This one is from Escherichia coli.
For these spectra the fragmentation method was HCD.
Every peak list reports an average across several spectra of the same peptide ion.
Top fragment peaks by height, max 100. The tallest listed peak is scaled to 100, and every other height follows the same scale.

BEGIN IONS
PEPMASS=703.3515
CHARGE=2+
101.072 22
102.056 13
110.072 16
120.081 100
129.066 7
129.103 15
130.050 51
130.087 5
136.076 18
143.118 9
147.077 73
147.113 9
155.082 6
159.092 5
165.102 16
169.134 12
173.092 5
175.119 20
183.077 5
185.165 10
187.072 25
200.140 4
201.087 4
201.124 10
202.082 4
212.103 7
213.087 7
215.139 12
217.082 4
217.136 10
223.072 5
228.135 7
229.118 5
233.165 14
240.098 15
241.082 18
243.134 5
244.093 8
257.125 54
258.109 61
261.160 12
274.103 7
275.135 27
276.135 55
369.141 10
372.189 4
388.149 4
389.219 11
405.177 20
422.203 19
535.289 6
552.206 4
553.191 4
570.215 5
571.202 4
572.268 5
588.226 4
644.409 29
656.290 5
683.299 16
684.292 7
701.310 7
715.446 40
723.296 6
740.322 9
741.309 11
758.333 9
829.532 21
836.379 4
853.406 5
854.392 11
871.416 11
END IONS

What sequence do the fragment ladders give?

The neutral mass calculated from the precursor m/z 703.3515 and charge 2+ is 1404.688 Da.

y ions read from the C-terminal end; the starting point is water plus a proton (19.018):
y1 147.077: +128.059 = Q
y2 275.135: +128.058 = Q
y3 422.203: +147.068 = F
y4 535.289: +113.086 = L/I
How far from the last y ion to MH+? 870.41 = a gap that this step does not resolve

From the N-terminus, the b series, with one proton (1.007) as its origin:
b2 201.087: +200.080 = possibly A + E, or C + P (order not shown)
b3 258.109: +57.022 = G
b 588.226: +330.117 = a gap that this step does not resolve
b 701.310: +113.084 = L/I
b 758.333: +57.023 = G
b 871.416: +113.083 = L/I

The steps fix [200.080]G[330.117]LGLLFQQ, where a mass stands for residues that they leave open. Any L could be I.

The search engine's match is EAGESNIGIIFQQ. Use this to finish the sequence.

- EA: calculated 200.080, observed 200.080
- ESN: calculated 330.118, observed 330.117
The peptide's calculated mass is 1404.689 Da.

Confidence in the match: near certain
Ions assigned:
147.077 y1
275.135 y2
422.203 y3
535.289 y4
201.087 b2
258.109 b3
588.226 b6
701.310 b7
758.333 b8
871.416 b9
129.066 y1-H2O
130.050 y1-NH3
257.125 y2-H2O
405.177 y3-NH3
183.077 b2-H2O
240.098 b3-H2O
369.141 b4-H2O
570.215 b6-H2O
571.202 b6-NH3
683.299 b7-H2O
740.322 b8-H2O
741.309 b8-NH3
853.406 b9-H2O
854.392 b9-NH3
102.056 a1
173.092 a2
187.072 internal-GE
200.140 internal-NI-CO
202.082 internal-SN
217.082 internal-ES
228.135 internal-NI
233.165 internal-IF-CO
261.160 internal-IF
274.103 internal-GES
276.135 internal-FQ
372.189 internal-SNIG
388.149 internal-GESN
389.219 internal-IFQ
101.072 imm. Q
120.081 imm. F
684.292 b7-H2O M+1